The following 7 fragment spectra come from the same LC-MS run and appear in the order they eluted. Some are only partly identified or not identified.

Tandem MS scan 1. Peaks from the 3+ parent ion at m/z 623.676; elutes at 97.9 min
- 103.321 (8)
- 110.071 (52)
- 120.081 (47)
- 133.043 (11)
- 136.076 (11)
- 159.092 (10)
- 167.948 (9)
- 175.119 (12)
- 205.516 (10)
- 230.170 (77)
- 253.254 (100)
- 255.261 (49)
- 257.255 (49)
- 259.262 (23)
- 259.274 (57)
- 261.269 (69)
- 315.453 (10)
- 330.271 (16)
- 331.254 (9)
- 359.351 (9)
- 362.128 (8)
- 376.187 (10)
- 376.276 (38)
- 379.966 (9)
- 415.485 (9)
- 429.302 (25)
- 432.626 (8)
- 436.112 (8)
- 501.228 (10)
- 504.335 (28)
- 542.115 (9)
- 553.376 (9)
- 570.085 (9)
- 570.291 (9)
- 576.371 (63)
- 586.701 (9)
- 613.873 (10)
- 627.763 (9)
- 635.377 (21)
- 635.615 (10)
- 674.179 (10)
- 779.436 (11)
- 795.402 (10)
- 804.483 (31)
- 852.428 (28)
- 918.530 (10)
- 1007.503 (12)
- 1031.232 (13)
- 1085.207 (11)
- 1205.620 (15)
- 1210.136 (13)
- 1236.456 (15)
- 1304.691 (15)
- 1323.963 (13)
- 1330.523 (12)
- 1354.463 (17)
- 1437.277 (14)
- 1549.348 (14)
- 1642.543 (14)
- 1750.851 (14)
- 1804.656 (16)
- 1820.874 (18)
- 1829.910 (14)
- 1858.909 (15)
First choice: K(tmt)AFLDNVGC(cam)MQK(tmt)
How sure: 0.98
Explained intensity: 32%
Backbone bonds with an ion: 9 of 11
Source protein: U2-associated protein SR140 (MGAL_10B030996, A0A8B6BK12)
Species: Mytilus galloprovincialis
Precursor neutral mass: 1868.006 Da
Order not fixed by the main ion series: K1-A2, L4-D5
Explained peaks:
230.170 whole tag
576.371 b3
120.081 imm(F)
376.276 y1
804.483 b5
504.335 y2
852.428 y5
429.302 b2
635.377 y3
330.271 a1
133.043 imm(C(cam))
918.530 b6
376.187 int(FLD)
795.402 y4

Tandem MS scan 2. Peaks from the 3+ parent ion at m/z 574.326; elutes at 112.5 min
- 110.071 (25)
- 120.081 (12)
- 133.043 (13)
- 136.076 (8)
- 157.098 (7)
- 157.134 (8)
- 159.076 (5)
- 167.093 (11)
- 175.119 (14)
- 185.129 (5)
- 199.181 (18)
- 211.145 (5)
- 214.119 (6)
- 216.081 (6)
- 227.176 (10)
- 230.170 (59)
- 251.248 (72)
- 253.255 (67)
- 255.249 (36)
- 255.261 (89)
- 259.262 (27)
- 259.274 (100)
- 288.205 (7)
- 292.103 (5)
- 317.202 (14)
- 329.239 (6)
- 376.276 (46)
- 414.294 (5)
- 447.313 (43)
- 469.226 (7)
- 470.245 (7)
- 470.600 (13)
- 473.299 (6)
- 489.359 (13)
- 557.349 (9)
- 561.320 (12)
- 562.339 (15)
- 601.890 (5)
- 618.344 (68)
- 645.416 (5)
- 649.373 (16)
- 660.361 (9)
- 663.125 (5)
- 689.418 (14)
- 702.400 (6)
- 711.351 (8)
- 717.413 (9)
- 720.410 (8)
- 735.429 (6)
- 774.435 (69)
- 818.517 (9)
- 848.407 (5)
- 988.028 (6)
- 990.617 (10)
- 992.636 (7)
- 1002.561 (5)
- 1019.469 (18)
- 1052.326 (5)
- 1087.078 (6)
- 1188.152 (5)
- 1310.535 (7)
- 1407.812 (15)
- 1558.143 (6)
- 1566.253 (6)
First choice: (tmt)-SPFGVGVGAASN(deam)AK(tmt)
How sure: 0.99
Explained intensity: 35%
Backbone bonds with an ion: 10 of 13
Source protein: Calponin-homology (CH) domain-containing protein (MGAL_10B092334B, A0A8B6CEG0)
Species: Mytilus galloprovincialis
Precursor neutral mass: 1719.956 Da
Order not fixed by the main ion series: P2-F3, V7-A9
Explained peaks:
774.435 b6
618.344 b4
230.170 whole tag
376.276 y1
447.313 y2
649.373 y4
562.339 y3
689.418 a5
317.202 b1
120.081 imm(F)
561.320 b3
717.413 b5
720.410 y5
214.119 int(GVG)
702.400 y5-H2O

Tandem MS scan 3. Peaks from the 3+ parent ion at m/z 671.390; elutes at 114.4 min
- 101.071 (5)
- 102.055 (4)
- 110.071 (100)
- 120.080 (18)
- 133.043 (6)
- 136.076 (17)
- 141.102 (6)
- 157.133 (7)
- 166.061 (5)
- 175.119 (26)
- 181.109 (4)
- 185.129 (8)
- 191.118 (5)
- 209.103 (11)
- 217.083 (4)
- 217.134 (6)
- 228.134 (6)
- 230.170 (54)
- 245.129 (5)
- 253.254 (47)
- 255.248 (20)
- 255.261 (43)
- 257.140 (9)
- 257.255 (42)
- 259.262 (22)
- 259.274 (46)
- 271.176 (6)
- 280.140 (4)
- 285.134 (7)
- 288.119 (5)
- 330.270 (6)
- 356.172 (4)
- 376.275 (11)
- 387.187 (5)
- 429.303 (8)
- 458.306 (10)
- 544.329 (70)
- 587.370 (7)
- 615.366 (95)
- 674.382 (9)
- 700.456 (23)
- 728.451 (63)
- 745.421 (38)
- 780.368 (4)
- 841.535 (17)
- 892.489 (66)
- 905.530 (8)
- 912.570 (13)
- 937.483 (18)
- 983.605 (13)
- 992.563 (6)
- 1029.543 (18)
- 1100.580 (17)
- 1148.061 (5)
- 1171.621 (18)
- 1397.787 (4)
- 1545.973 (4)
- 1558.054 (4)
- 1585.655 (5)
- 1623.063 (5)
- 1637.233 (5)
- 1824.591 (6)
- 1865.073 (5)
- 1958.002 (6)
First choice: K(tmt)ADAILAAHFASEVALR
How sure: 0.98
Explained intensity: 67%
Backbone bonds with an ion: 12 of 16
Source protein: Peptidase M24 domain-containing protein (MGAL_10B088931, A0A8B6DFV3)
Species: Mytilus galloprovincialis
Precursor neutral mass: 2011.148 Da
Order not fixed by the main ion series: K1-A2, S12-E13, V14-L16
Explained peaks:
110.071 imm(H)
615.366 b4
544.329 b3
892.489 y8
728.451 b5
230.170 whole tag
745.421 y7
175.119 y1
700.456 a5
1171.621 y11
120.080 imm(F)
1029.543 y9
841.535 b6
1100.580 y10
912.570 b7
983.605 b8
209.103 int(AH)
458.306 y4
674.382 y6
257.140 int(HF-CO)
185.129 int(AI)
429.303 b2
157.133 int(AI-CO)
285.134 int(HF)
587.370 a4
271.176 y2-NH3
330.270 a1
387.187 int(ASEV)
288.119 int(ASE)
102.055 imm(E)
217.083 int(SE)
181.109 int(AH-CO)
1397.787 y13
280.140 int(AAH)
356.172 int(AHF)

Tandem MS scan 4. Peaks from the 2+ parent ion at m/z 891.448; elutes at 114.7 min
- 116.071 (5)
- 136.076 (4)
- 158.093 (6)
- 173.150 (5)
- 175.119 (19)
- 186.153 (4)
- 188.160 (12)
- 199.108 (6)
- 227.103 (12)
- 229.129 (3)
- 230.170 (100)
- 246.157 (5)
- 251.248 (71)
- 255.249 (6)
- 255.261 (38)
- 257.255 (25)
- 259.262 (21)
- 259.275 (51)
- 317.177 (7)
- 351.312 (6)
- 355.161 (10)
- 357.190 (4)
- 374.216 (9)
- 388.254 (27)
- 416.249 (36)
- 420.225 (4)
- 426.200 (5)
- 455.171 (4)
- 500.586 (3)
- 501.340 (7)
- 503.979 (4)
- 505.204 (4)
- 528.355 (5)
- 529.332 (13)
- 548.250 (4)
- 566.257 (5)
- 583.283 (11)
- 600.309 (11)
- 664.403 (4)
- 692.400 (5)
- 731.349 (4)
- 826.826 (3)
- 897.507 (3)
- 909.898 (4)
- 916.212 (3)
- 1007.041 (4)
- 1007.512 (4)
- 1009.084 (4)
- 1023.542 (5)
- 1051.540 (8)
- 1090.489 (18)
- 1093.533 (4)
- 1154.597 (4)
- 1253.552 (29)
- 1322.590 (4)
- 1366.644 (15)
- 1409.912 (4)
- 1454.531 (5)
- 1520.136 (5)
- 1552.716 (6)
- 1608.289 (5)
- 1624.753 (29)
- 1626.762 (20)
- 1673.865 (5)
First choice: (tmt)-WIYGGGATM(ox)PEQAR
How sure: 0.75
Precursor neutral mass: 1780.881 Da
Explained peaks:
230.170 whole tag
416.249 b1
1253.552 y12
388.254 a1
175.119 y1
1090.489 y11
1366.644 y13
529.332 b2
583.283 y5-NH3
600.309 y5
355.161 int(PEQ)
374.216 y3
501.340 a2
158.093 y1-NH3
692.400 b3
426.200 int(PEQA)
246.157 y2
664.403 a3
136.076 imm(Y)
357.190 y3-NH3
229.129 y2-NH3

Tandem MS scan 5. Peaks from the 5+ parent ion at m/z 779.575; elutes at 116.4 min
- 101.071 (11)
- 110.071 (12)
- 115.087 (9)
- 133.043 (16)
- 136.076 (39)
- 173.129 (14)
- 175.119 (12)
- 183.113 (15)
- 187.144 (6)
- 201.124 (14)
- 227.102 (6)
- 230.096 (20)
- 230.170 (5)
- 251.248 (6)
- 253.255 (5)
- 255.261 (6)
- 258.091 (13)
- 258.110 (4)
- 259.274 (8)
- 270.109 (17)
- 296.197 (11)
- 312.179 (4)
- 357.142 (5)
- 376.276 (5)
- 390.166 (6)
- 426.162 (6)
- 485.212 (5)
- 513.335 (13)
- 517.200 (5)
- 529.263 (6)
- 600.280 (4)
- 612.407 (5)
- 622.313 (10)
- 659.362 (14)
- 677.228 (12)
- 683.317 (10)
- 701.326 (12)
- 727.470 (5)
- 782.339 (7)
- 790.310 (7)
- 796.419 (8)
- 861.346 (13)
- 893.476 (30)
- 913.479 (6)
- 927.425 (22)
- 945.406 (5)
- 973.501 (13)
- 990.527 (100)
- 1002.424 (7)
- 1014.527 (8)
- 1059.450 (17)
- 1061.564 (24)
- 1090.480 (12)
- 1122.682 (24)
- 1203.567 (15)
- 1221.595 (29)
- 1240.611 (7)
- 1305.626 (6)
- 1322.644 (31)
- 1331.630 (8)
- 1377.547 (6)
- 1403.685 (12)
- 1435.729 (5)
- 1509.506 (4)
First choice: VTLPYTHTTPEYLQNPC(cam)PGDSSLTC(cam)APPHSFLHR
How sure: 0.90
Explained intensity: 66%
Backbone bonds with an ion: 15 of 33
Source protein: Integrin beta (MGAL_10B063818, A0A8B6D8N2)
Species: Mytilus galloprovincialis
Precursor neutral mass: 3892.839 Da
Order not fixed by the main ion series: V1-T2, L3-T8, P10-E11, L13-S22, S30-L32
Explained peaks:
990.527 y8
136.076 imm(Y)
1322.644 y11
893.476 y7
1221.595 y10
1061.564 y9
230.096 int(PC(cam)-CO)
270.109 int(PGD)
133.043 imm(C(cam))
183.113 b2-H2O
659.362 y5
173.129 a2
201.124 b2
973.501 y8-NH3
258.091 int(PC(cam))
110.071 imm(H)
1403.685 b12
175.119 y1
701.326 int(PYTHTT)
296.197 b3-H2O
101.071 imm(Q)
1014.527 b9
796.419 y6
1240.611 b11
1305.626 y11-NH3
913.479 b8
227.102 int(PE)
390.166 int(PEY)
357.142 int(PGDS)
1435.729 y12
600.280 int(PYTHT)
312.179 y2

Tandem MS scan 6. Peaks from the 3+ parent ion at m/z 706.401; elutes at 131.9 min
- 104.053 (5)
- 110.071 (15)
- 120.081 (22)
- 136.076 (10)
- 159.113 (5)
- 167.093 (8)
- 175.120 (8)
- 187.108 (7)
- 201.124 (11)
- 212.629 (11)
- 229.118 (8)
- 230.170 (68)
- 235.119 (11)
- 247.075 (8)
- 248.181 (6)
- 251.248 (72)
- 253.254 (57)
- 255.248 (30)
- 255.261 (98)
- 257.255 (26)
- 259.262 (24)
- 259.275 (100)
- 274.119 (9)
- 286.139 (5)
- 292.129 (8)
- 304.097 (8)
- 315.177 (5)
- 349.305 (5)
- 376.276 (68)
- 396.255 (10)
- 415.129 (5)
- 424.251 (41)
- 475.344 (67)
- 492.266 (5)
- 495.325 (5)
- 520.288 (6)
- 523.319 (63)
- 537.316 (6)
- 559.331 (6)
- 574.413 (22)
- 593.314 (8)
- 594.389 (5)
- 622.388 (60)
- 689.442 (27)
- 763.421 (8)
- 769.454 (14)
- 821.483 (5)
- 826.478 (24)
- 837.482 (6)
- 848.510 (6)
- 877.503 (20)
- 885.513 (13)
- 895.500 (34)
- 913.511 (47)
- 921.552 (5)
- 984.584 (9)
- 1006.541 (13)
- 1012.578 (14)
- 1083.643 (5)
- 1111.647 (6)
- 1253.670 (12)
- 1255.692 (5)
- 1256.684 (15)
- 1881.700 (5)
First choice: (tmt)-H(cam)VVFGSVVEGMDVVK(tmt)
How sure: 0.90
Explained intensity: 57%
Backbone bonds with an ion: 13 of 14
Source protein: Peptidyl-prolyl cis-trans isomerase (MGAL_10B026660, A0A8B6BIH5)
Species: Mytilus galloprovincialis
Precursor neutral mass: 2116.181 Da
Order not fixed by the main ion series: G10-M11
Explained peaks:
376.276 y1
230.170 whole tag
475.344 y2
523.319 b2
622.388 b3
913.511 b6
424.251 b1
895.500 b6-H2O
689.442 y4
826.478 b5
120.081 imm(F)
574.413 y3
877.503 y6
110.071 imm(H)
1012.578 b7
769.454 b4
1006.541 y7
885.513 a6
212.629 b1^2
201.124 int(VE-CO)
396.255 a1
274.119 int(FGS-H2O)
984.584 a7
229.118 int(VE)
292.129 int(FGS)
304.097 int(GMD)
247.075 int(MD)
187.108 int(SV)
1111.647 b8
104.053 imm(M)
286.139 int(VEG)
159.113 int(SV-CO)
495.325 a2
594.389 a3

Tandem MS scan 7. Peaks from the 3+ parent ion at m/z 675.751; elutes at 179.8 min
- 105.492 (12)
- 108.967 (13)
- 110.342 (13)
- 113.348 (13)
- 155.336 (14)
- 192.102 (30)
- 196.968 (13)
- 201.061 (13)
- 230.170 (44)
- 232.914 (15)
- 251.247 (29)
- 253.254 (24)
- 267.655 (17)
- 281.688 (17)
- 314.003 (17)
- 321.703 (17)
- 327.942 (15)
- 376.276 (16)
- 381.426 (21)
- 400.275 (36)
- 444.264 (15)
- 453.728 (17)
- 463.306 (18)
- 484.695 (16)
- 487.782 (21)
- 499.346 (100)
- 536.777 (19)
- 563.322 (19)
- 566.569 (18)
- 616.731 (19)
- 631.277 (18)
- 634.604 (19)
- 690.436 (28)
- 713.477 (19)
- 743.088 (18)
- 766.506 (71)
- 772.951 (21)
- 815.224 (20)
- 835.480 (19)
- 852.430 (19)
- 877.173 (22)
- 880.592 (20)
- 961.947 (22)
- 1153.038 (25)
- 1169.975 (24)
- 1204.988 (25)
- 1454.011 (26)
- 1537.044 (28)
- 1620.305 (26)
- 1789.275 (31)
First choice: (tmt)-VAVPLGLIN(deam)DIGGLSK(tmt)
How sure: 0.65
Precursor neutral mass: 2024.231 Da
Explained peaks:
499.346 b3
766.506 b6
230.170 whole tag
400.275 b2
690.436 y5
463.306 y2
376.276 y1

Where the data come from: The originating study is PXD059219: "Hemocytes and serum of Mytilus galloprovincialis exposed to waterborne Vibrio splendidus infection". The sample analysed here came from Mytilus galloprovincialis. The sample: run type: fraction series; material: hemocytes; tmt mix: 5 control and 5 Vibrio splendidus infected pools; fraction: high pH fraction 6. The digestion used trypsin. The mass spectrometer used for acquisition was LTQ Orbitrap Elite.